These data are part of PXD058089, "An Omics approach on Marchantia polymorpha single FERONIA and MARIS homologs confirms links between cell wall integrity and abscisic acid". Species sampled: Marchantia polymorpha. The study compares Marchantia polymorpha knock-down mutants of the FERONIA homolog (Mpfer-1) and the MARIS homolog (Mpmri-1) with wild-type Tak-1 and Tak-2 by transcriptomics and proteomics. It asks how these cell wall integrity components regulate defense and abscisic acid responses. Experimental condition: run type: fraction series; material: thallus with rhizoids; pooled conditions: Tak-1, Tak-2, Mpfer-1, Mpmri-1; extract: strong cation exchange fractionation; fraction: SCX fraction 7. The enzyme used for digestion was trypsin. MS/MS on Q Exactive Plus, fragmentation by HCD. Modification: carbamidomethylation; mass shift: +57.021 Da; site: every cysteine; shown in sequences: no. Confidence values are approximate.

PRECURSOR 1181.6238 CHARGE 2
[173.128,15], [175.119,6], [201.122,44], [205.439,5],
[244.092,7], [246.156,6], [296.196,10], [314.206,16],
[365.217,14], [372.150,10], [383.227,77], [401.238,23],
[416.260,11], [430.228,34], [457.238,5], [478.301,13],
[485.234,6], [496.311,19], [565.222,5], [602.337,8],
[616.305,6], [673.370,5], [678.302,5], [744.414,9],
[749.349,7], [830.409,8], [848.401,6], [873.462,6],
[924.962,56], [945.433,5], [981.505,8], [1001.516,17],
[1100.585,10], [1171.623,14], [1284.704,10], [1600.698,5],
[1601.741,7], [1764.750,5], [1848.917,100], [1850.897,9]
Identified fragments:
- 175.119: y1
- 246.156: y2
- 416.260: y4
- 602.337: y5
- 673.370: y6
- 744.414: y7
- 873.462: y8
- 1001.516: y9
- 1100.585: y10
- 1171.623: y11
- 1284.704: y12
- 1848.917: y18
- 924.962: y18^2
- 981.505: y19^2
- 201.122: b2
- 314.206: b3
- 401.238: b4
- 296.196: b3-18
- 383.227: b4-18
- 496.311: b5-18
- 173.128: a2
- 565.222: internal-PN(-nh3)GPSE
Peptide matches:
* TVISIPN(-nh3)GPSELAVQEAAWGLAR	likely, 70%
Measured neutral mass: 2361.233 Da